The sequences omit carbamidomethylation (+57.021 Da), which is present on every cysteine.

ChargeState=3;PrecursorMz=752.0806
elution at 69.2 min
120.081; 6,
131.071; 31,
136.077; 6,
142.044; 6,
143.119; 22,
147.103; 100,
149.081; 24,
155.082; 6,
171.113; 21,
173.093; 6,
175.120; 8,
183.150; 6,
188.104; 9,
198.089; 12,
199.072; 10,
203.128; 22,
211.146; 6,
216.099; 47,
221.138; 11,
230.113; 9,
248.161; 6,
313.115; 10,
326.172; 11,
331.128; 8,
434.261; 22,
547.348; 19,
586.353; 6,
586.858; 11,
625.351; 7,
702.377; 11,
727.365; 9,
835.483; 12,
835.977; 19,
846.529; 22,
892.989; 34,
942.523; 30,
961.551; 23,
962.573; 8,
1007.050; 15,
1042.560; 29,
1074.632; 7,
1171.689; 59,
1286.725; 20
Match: GIAEVDTATRPVQAAEMLLIR - probable
Modifications: none | Formula: C97H168N28O31S | Monoisotopic mass: 2253.2151 Da | Precursor mass error: +2.2 ppm | Cleavages seen: 6 of 20 | Protein: DNA polymerase III subunit gamma/tau (dnaX, Q57FY0) | Organism: Brucella abortus | Observed mass: 2253.220 Da | Order taken from the database: G1-I2, T7-I20
Annotated peaks: 143.119: a2; 171.113: b2; 175.120: y1; 835.483: y15++; 835.977: y15++ isotope; 892.989: y16++; 942.523: y17++; 1007.050: y18++; 1042.560: y19++
Probably mixed in: NTDPLDSLVISVTK (2+, m/z 751.41): 216.099: b2; 248.161: y2; 331.128: b3; 434.261: y4; 547.348: y5; 846.529: y8; 1171.689: y11; 1286.725: y12

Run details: The sample under study is from Brucella abortus. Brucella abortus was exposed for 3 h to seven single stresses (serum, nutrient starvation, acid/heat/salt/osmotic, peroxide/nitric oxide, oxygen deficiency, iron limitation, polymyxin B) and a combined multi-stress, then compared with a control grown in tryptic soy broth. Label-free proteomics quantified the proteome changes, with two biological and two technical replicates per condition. The digesting enzyme was trypsin. The data come from Q Exactive.